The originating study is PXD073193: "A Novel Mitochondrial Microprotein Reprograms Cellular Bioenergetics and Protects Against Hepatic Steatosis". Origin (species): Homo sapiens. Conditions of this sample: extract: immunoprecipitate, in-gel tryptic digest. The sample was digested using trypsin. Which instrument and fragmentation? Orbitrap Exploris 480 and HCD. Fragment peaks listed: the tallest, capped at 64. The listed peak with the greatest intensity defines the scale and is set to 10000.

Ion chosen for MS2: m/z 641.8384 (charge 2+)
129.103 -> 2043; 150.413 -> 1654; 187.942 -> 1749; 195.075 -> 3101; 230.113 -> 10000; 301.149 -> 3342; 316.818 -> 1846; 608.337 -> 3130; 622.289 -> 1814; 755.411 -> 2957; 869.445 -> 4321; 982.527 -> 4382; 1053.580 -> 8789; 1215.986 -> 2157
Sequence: TQALNFAFKDK
Chance of being right: 90%
Modified residues: none | Elemental formula: C59H91N15O17 | Mass error: -7.4 ppm | Intensity explained: 76% | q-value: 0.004 | Cleavage: one end was not made by the enzyme | Residues whose order the peaks leave open: T1-Q2, A7-K11
Marked peaks:
129.103 → y1-H2O
230.113 → b2
301.149 → b3
608.337 → y5
755.411 → y6
869.445 → y7
982.527 → y8
1053.580 → y9